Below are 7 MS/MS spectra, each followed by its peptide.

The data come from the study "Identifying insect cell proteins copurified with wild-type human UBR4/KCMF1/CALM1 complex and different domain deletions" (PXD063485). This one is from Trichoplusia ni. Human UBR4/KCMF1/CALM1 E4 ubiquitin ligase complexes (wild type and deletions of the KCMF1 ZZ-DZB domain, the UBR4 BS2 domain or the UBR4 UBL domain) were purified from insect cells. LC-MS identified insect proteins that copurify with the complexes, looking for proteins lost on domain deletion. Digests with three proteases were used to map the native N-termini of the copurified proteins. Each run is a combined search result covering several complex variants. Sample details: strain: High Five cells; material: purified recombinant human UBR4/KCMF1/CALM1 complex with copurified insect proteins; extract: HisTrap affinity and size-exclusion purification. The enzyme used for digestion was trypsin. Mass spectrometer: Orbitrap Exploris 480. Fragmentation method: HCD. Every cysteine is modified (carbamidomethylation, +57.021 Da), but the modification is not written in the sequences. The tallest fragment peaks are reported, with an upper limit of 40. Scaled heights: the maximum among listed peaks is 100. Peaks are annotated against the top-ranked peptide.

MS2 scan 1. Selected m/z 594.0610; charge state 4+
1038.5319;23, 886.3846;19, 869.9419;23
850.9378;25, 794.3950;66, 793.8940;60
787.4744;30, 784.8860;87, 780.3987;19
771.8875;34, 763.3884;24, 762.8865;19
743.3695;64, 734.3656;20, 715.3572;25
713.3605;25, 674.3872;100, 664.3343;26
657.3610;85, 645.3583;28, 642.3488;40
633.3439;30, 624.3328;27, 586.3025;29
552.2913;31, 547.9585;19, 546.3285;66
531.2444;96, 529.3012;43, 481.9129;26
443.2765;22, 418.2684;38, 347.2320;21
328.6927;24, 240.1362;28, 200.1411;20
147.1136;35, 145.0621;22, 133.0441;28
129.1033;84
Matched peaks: y1 +K 147.1136, y3 +SL 347.2320, y4 +A 418.2684, y5 +Q 546.3285, y6 +Q 674.3872, y7 +L 787.4744, b5 531.2444, b8 +PEE 886.3846, b12++ 664.3343, b14++ +TG 743.3695, b15++ +T 793.8940, y1-H2O 129.1033, y5-NH3 529.3012, y6-NH3 657.3610, y6-H2O++ 328.6927, b2-H2O 240.1362, b14-H2O++ 734.3656, b15-H2O++ 784.8860, b15++ M+1 794.3950
Potential peptides:
1. KESADPEEIRTATGTLQQASLK	90%
Precursor error: -1.4 ppm; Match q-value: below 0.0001; Order taken from the database: K1-D5, P6-E8, I9-A12, T13-G14, S20-L21

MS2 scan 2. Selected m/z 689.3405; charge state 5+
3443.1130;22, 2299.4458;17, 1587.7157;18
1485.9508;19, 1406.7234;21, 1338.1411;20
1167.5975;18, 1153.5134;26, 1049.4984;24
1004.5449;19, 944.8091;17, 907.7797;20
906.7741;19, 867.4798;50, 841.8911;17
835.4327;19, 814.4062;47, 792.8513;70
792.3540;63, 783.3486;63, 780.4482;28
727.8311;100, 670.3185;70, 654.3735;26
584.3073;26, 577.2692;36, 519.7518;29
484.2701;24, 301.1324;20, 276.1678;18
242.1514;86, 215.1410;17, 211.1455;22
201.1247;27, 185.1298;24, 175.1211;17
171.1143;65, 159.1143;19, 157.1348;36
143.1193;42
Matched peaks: y1 +R 175.1211, y2 +T 276.1678, y4 +AH 484.2701, y6 +GI 654.3735, y7 +C 814.4062, y9++ +SH 519.7518, y10 +D 1153.5134, y10++ 577.2692, y12++ +SV 670.3185, y13++ +D 727.8311, y14++ +E 792.3540, y15++ +V 841.8911, b2 +VA 171.1143, b3 +A 242.1514, y14-H2O++ 783.3486, a2 143.1193, int AL-CO 157.1348, int AL 185.1298, int LS 201.1247, y14++ M+1 792.8513
Potential peptides:
1. VAALEELLQEHIVDLSVEDSVDSHCGIAHTR	90%
Precursor error: -5.0 ppm; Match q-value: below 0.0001; Order taken from the database: V1-A2, L4-S16, S20-V21, S23-H24, G26-I27, A28-H29

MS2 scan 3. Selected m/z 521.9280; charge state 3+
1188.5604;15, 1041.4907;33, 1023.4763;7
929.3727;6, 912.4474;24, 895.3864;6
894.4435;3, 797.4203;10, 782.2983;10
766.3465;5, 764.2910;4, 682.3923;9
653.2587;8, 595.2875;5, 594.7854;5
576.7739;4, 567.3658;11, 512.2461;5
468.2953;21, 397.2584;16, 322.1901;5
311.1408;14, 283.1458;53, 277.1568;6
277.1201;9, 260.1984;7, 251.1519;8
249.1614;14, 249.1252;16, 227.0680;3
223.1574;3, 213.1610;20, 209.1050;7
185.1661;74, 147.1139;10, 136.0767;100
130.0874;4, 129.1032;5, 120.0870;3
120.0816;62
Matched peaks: y1 +K 147.1139, y2 +I 260.1984, y3 +H 397.2584, y4 +A 468.2953, y5 +V 567.3658, y6 +D 682.3923, y7 +D 797.4203, y8 +D 912.4474, y9 +E 1041.4907, y10 +F 1188.5604, y10++ 594.7854, b2 +VL 213.1610, y1-H2O 129.1032, y1-NH3 130.0874, y8-H2O 894.4435, y9-H2O 1023.4763, y9-H2O++ 512.2461, a2 185.1661, int AH 209.1050, int HI-CO 223.1574, int FE-CO 249.1252, int LY-CO 249.1614, int HI 251.1519, int FE 277.1201, int LY 277.1568, int YF-CO 283.1458, int YF 311.1408, int AHI 322.1901, immonium F 120.0816, immonium Y 136.0767, y10++ M+1 595.2875
Potential peptides:
1. VLYFEDDDVAHIK	99%
Precursor error: +0.3 ppm; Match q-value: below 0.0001; Order taken from the database: V1-L2

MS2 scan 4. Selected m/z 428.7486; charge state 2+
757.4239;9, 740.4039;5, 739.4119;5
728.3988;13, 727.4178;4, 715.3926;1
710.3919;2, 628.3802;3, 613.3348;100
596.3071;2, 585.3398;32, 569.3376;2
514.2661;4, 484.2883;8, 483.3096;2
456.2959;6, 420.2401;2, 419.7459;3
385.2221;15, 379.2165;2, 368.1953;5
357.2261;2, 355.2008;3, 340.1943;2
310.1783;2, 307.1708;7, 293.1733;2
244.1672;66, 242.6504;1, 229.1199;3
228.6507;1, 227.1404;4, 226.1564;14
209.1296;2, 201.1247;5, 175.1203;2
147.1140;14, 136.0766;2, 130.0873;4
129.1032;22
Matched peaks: y1 +K 147.1140, y2 +P 244.1672, y5 +RVE 628.3802, y6 +E 757.4239, y6++ 379.2165, b2 +VE 229.1199, b3 +R 385.2221, b4 +V 484.2883, b4++ 242.6504, b5 +E 613.3348, b5++ 307.1708, b6 +P 710.3919, y1-H2O 129.1032, y1-NH3 130.0873, y2-H2O 226.1564, y2-NH3 227.1404, y3-H2O 355.2008, y6-H2O 739.4119, y6-NH3 740.4039, b3-NH3 368.1953, b5-NH3 596.3071, a2 201.1247, a3 357.2261, a4 456.2959, a5 585.3398, precursor-H2O++ 419.7459, precursor-NH3++ 420.2401, int ERVE 514.2661
Potential peptides:
1. VERVEPK	99%
Precursor error: +1.4 ppm; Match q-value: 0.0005; Order taken from the database: none

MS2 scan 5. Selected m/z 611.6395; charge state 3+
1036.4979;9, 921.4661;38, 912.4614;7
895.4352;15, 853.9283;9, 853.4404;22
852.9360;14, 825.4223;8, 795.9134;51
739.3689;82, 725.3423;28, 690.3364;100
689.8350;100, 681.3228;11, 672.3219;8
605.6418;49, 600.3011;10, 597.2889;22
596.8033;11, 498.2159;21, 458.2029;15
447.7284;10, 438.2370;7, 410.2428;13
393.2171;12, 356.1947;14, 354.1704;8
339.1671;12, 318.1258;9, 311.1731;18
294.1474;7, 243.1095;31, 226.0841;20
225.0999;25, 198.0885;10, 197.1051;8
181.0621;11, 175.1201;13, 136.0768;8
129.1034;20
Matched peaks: y1 +R 175.1201, y3 +YC 498.2159, y4 +V 597.2889, y5 +Q 725.3423, y7 +PV 921.4661, y8 +D 1036.4979, y9++ +R 596.8033, y11++ +GE 689.8350, y12++ +V 739.3689, y13++ +L 795.9134, y14++ +N 852.9360, b2 +QN 243.1095, b3 +L 356.1947, b8 912.4614, y2-NH3 318.1258, y11-NH3++ 681.3228, b2-H2O 225.0999, b2-NH3 226.0841, b3-NH3 339.1671, b4-NH3 438.2370, b8-NH3 895.4352, b8-H2O++ 447.7284, precursor-H2O+++ 605.6418, int GERD 458.2029, immonium Y 136.0768, y11++ M+1 690.3364, y14++ M+1 853.4404
Potential peptides:
1. QNLVGERDPVQVYCR	99%
Precursor error: -1.8 ppm; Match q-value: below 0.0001; Order taken from the database: G5-E6, P9-V10, Y13-C14

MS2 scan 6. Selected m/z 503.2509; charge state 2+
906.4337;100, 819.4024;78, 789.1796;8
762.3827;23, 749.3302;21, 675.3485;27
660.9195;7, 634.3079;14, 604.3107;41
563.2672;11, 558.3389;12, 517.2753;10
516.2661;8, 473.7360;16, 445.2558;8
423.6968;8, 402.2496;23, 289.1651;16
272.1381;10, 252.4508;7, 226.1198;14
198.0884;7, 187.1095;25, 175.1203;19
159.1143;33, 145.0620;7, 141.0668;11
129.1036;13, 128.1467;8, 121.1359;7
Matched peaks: y1 +R 175.1203, y2 +N 289.1651, y3 +L 402.2496, y4 +D 517.2753, y5 +S 604.3107, y6 +A 675.3485, y7 +S 762.3827, y8 +G 819.4024, y9 +S 906.4337, b2 +VS 187.1095, y2-NH3 272.1381, b3-H2O 226.1198, a2 159.1143, int SG 145.0620
Potential peptides:
1. VSGSASDLNR	99%
Precursor error: -1.4 ppm; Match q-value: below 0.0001; Order taken from the database: none

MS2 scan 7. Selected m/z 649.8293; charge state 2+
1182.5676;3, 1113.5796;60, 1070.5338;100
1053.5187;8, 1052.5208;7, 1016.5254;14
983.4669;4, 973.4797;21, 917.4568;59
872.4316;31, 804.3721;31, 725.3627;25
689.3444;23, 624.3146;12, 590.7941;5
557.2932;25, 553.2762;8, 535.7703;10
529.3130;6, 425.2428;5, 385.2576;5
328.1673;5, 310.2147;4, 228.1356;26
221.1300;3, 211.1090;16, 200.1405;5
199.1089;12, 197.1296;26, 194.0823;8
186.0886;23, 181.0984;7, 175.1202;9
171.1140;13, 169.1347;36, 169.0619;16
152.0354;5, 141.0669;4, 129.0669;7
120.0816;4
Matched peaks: y1 +R 175.1202, y3 +PI 385.2576, y5 +GS 529.3130, y6 +C 689.3444, y7 +D 804.3721, y8 +L 917.4568, y9 +V 1016.5254, y10 +P 1113.5796, y10++ 557.2932, b2 +GQ 186.0886, b2-NH3 169.0619, int PVL 310.2147, int PVLD 425.2428
Potential peptides:
1. GQPVLDCGSPIR	99%
Precursor error: -0.6 ppm; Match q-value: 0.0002; Order taken from the database: G1-Q2, G8-S9, P10-I11